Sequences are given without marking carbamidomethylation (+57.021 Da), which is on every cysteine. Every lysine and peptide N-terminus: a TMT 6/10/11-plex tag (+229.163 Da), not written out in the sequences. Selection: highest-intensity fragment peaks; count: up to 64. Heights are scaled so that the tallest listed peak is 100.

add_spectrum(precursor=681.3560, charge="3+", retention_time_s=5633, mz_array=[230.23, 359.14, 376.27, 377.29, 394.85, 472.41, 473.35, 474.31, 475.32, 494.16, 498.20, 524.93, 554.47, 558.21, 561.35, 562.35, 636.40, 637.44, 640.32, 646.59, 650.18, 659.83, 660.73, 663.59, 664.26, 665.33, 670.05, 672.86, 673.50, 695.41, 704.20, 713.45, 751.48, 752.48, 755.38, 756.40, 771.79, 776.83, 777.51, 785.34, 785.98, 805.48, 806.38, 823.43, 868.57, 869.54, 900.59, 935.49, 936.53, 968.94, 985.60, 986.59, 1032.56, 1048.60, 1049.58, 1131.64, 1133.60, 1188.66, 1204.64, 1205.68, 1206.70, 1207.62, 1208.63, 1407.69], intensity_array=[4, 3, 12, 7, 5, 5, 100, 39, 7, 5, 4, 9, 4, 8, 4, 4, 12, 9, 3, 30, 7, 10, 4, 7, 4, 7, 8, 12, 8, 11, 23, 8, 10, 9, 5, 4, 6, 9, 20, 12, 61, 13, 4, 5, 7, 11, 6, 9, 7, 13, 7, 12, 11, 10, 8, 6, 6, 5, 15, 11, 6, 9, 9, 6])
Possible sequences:
1) MISTGSELNEDYPK [firm, 99%]
Modified residues: only the fixed ones
Molecular formula: C83[13C]8H146N18[15N]2O30S
Monoisotopic mass: 2041.0444 Da
Precursor mass error: +0.9 ppm
Matched intensity: 33%
Bond coverage: 7 of 13
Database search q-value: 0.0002
Source protein: Ubiquitin carboxyl-terminal hydrolase 37 (USP37, Q86T82)
Residues: 208-221
Precursor neutral mass: 2041.046 Da
Annotation:
376.27 y1
473.35 y2
524.93 b8(2+)
554.47 y7(2+)
561.35 b3
636.40 y3
646.59 b10(2+)
704.20 b11(2+)
751.48 y4
785.34 b12(2+) or y12(2+)
935.49 b7
1048.60 b8

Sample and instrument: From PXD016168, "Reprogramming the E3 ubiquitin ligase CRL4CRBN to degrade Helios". The sample derives from Homo sapiens. Sample conditions: run type: fraction series; strain: Jurkat; material: cells; health: T-cell acute lymphoblastic leukemia cell line; time: 4 hours; tmt channels: vehicle (DMSO) x3, ALV1 1 µM, ALV2 1 µM; fraction: 9. Protein cleavage by trypsin. Instrument: Orbitrap Fusion Lumos, CID. The fragment scans are low resolution (about ±0.5 m/z).